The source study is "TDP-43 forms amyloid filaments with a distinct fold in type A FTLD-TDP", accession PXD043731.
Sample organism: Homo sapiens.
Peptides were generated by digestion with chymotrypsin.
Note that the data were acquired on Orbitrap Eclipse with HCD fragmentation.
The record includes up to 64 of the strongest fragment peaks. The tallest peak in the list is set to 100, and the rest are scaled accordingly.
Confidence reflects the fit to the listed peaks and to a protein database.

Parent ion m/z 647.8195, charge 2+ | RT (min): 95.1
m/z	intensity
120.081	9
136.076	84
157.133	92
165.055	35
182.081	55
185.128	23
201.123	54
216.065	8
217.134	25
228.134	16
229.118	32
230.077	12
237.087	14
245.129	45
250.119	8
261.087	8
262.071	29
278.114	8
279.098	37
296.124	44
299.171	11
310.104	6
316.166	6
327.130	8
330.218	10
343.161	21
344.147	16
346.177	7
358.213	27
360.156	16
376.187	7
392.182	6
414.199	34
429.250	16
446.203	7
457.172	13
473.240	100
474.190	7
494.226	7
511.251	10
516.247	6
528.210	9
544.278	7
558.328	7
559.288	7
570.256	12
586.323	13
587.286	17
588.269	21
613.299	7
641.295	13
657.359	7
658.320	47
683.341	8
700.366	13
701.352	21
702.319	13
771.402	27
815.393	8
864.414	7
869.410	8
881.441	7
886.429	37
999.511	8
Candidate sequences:
* AINDPFIDLNY - high
PTMs: none
Molecular formula: C60H87N13O19
Precursor error: +0.3 ppm
Bonds covered: 9 of 10
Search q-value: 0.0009
Protein: Glyceraldehyde-3-phosphate dehydrogenase (GAPDH, P04406)
Position in protein: 32-42
Precursor neutral mass: 1293.624 Da
Cleavage: one end was not made by the enzyme
Order not fixed by the main ion series: A1-I2
Fragment matches: [(182.08, "y1 +Y"), (296.12, "y2 +N"), (881.44, "y7"), (185.13, "b2 +AI"), (299.17, "b3 +N"), (414.20, "b4 +D"), (511.25, "b5 +P"), (658.32, "b6 +F"), (771.40, "b7 +I"), (886.43, "b8 +D"), (999.51, "b9 +L"), (278.11, "y2-H2O"), (279.10, "y2-NH3"), (392.18, "y3-NH3"), (864.41, "y7-NH3"), (494.23, "b5-NH3"), (641.30, "b6-NH3"), (869.41, "b8-NH3"), (157.13, "a2"), (201.12, "internal ID-CO"), (217.13, "internal PF-CO"), (228.13, "internal IN"), (229.12, "internal ID"), (230.08, "internal ND"), (245.13, "internal PF"), (327.13, "internal NDP"), (343.16, "internal IND"), (358.21, "internal PFI"), (360.16, "internal DPF"), (376.19, "internal FID"), (473.24, "internal DPFI"), (586.32, "internal PFIDL"), (700.37, "internal PFIDLN"), (120.08, "F immonium"), (136.08, "Y immonium")]